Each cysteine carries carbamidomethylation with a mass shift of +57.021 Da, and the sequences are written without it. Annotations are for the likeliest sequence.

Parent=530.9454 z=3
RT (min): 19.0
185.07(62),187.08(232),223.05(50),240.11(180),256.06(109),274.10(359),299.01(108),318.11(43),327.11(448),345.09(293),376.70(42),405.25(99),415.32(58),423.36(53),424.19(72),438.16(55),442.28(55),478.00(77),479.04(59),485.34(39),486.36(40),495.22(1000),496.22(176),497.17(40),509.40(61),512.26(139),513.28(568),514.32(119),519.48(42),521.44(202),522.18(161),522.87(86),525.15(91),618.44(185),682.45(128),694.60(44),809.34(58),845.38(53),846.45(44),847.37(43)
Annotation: 438.16 (y(4)) | 509.40 (y(5) +A) | 376.70 (y(8)++ +GGE) | 809.34 (y(9) +G) | 405.25 (y(9)++) | 513.28 (y(11)++ +SE) | 618.44 (y(13)++ +PI) | 682.45 (y(14)++ +K) | 327.11 (b(6)++) | 694.60 (b(14)++) | 187.08 (y(2)-NH3) | 525.15 (prec-H2O+++)
Assignment: NLKPISEGGGEAPHGK 0.99
Mods: none
Theoretical neutral mass: 1589.8162 Da
Precursor error: -1.1 ppm
Cleavages seen: 9 of 15
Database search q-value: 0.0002
Residues the ladder does not order: N1-L2, P4-I5, G9-E11, P13-H14, G15-K16

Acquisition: For digestion, trypsin was used. The method of fragmentation was CID. Fragment tolerance: 0.5 m/z.